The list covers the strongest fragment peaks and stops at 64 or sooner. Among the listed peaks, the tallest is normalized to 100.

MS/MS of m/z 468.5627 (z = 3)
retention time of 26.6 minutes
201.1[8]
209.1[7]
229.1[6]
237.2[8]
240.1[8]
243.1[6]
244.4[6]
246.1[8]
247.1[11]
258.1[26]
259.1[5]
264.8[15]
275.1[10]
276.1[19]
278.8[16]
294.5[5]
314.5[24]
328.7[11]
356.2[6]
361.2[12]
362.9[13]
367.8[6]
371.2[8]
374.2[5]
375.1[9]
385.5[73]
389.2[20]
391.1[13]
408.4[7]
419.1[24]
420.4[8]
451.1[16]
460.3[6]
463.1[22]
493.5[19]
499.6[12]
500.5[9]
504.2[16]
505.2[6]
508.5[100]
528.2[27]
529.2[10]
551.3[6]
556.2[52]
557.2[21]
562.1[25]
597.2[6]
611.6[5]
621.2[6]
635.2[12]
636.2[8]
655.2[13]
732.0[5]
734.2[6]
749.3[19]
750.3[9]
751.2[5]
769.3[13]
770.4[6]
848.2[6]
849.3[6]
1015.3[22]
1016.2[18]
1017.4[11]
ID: [-17.0265]-QAVHHVNMDIEK
Match confidence: 0.99
PTMs: cyclisation to pyroglutamate on the N-terminus | Error: -0.0 ppm | Backbone bonds with an ion: 7 of 11 | Order taken from the database: Q1-H4, E11-K12
Assigned peaks: 508.5 = b9^2 | 385.5 = b7^2 | 556.2 = b5 | 528.2 = a5 | 419.1 = b4 | 1015.3 = b9 | 557.2 = b5+i | 389.2 = y3 | 749.3 = y6 | 276.1 = y2 | 504.2 = y4 | 451.1 = b8^2 | 278.8 = b5^2 | 655.2 = b6 | 391.1 = a4 | 769.3 = b7 | 635.2 = y5 | 750.3 = y6+i | 375.1 = y6^2 or y9^3 | 371.2 = y3-H2O | 848.2 = y7 | 770.4 = b7+i | 505.2 = y4+i

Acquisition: The specimen is from Bacillus subtilis subsp. subtilis NCIB 3610 = ATCC 6051 = DSM 10. The sample: strain: NCIB 3610; material: pellicle biofilm cells; time: 32 h. Protease for the digest: trypsin. Which fragmentation method? HCD. Low-resolution MS/MS; allow 0.5 m/z on fragment masses.